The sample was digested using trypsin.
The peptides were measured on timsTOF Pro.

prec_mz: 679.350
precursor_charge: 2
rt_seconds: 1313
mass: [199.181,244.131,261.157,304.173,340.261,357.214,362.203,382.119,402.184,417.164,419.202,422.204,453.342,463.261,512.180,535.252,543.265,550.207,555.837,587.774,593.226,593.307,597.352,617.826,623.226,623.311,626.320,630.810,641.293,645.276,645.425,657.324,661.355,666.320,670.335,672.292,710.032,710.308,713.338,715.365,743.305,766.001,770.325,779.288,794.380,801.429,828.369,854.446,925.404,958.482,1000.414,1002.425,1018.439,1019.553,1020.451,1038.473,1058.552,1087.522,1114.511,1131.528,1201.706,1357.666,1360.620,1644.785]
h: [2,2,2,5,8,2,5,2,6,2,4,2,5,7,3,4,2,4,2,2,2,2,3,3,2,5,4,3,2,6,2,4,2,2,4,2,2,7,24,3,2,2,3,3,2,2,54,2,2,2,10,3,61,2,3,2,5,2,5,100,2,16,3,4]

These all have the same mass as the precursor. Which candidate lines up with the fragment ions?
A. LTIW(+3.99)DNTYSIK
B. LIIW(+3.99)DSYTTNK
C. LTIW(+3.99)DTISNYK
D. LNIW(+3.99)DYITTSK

Answer: B
b and y ions with a match: 0 for A, 8 for B, 0 for C and 0 for D.

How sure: fairly high
Fragment annotation: 1131.528 (y9) | 1018.439 (y8) | 828.369 (y7) | 713.338 (y6) | 340.261 (b3) | 362.203 (y3) | 1114.511 (y9-NH3) | 626.320 (y5) | 670.335 (parent-H2O++) | 261.157 (y2) | 199.181 (a2) | 244.131 (y2-NH3)